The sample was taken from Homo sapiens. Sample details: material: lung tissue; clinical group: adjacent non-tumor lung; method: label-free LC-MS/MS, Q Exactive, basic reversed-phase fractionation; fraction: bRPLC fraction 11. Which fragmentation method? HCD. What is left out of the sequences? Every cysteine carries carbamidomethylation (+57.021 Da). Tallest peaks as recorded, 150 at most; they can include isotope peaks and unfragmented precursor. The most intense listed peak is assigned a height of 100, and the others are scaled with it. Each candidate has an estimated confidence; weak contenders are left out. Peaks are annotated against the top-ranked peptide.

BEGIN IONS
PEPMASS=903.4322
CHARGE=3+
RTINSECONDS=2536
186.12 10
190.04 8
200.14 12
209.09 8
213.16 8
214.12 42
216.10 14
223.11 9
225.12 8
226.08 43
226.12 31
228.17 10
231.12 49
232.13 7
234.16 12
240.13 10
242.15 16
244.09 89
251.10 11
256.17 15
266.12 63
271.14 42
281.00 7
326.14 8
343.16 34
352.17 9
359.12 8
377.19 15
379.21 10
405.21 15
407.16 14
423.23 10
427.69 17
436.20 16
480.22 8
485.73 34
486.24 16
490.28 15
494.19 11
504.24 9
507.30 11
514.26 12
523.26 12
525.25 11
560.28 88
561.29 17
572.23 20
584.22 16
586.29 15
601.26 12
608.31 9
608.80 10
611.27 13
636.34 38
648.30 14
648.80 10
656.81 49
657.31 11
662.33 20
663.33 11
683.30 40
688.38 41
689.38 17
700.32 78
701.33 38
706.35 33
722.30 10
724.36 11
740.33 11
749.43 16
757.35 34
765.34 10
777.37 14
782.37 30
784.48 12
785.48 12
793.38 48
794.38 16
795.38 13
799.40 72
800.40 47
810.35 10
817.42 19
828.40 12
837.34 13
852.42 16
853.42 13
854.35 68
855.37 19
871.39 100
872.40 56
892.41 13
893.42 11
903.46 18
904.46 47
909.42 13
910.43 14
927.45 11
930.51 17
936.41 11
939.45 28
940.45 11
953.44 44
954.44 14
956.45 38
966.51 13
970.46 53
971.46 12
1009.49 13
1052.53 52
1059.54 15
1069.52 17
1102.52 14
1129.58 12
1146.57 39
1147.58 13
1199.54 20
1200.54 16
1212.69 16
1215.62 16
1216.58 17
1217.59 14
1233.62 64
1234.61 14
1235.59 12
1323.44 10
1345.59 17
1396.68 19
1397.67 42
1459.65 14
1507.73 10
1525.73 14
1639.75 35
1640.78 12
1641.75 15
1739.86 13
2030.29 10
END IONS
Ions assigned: 423.23 y3, 560.28 y4, 688.38 y5, 817.42 y6, 930.51 y7, 1059.54 y8, 1146.57 y9, 1233.62 y10, 1396.68 y11, 1525.73 y12, 1639.75 y13, 271.14 b2, 514.26 b4, 757.35 b6, 871.39 b7, 436.20 b7²⁺, 970.46 b8, 485.73 b8²⁺, 1069.52 b9, 656.81 b11²⁺, 405.21 y3-H2O, 799.40 y6-H2O, 1215.62 y10-H2O, 1216.58 y10-NH3, 608.31 y10-H2O²⁺, 608.80 y10-NH3²⁺, 1507.73 y12-H2O, 740.33 b6-NH3, 854.35 b7-NH3, 427.69 b7-NH3²⁺, 953.44 b8-NH3, 648.30 b11-NH3²⁺, 186.12 NV-CO internal, 214.12 NV internal, 216.10 NE-CO internal, 223.11 YS-CO internal, 226.08 NE-H2O internal, 228.17 VK internal, 242.15 QL internal, 244.09 NE internal, 251.10 YS internal, 266.12 HQ internal, 343.16 ENV internal, 359.12 DNE internal, 379.21 HQL internal, 407.16 NEY internal, 494.19 NEYS internal, 507.30 KHQL internal, 486.24 b8²⁺ isotope, 561.29 y4 isotope, 648.80 b11-NH3²⁺ isotope, 689.38 y5 isotope, 800.40 y6-H2O isotope, 872.40 b7 isotope, 954.44 b8-NH3 isotope, 971.46 b8 isotope, 1147.58 y9 isotope, 1217.59 y10-NH3 isotope
Proposed sequence: (+43.01)-QVKDNENVVNEYSSELEKHQLY
Probability: 99%
Modified residues: carbamylation on the N-terminus | Formula: C116H178N32O43 | Protein's organism: Homo sapiens | Measured neutral mass: 2707.275 Da | Order not shown by the fragments: Q1-V2, K3-D4, N5-E6, Q20-Y22